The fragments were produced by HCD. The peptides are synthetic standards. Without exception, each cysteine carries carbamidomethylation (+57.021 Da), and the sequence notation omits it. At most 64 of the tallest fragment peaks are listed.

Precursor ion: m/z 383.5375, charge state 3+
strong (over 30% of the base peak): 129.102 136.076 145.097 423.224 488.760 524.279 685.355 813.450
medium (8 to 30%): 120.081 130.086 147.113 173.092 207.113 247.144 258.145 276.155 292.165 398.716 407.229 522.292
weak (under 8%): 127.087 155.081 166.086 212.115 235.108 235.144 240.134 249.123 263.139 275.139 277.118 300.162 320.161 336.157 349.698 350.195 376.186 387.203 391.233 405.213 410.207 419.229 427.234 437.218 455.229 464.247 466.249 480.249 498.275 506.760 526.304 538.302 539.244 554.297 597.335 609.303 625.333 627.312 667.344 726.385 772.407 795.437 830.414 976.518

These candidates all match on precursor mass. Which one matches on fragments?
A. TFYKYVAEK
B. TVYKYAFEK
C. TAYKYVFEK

It is C, TAYKYVFEK.

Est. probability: 0.99
Matched peaks:
immonium F: 120.081
y_1-H2O: 129.102
y_1-NH3: 130.086
immonium Y: 136.076
a_2: 145.097
y_1: 147.113
b_2-H2O: 155.081
b_2: 173.092
internal-AY-CO: 207.113
y_3 2+: 212.115
internal-AY: 235.108
internal-YV-CO: 235.144
internal-VF: 247.144
internal-FE-CO: 249.123
y_2-H2O: 258.145
internal-YV: 263.139
y_2: 276.155
internal-FE: 277.118
internal-YK: 292.165
b_3: 336.157
internal-VFE: 376.186
internal-KYV: 391.233
y_6-NH3 2+: 398.716
y_3-H2O: 405.213
y_6 2+: 407.229
internal-YVF: 410.207
y_3: 423.224
internal-YKY: 455.229
b_4: 464.247
y_7-NH3 2+: 480.249
y_7 2+: 488.760
y_4: 522.292
y_8 2+: 524.279
internal-KYVF: 538.302
internal-YKYV: 554.297
b_5-H2O: 609.303
b_5: 627.312
y_5-H2O: 667.344
y_5: 685.355
b_6: 726.385
y_6-H2O: 795.437
y_6: 813.450
y_7: 976.518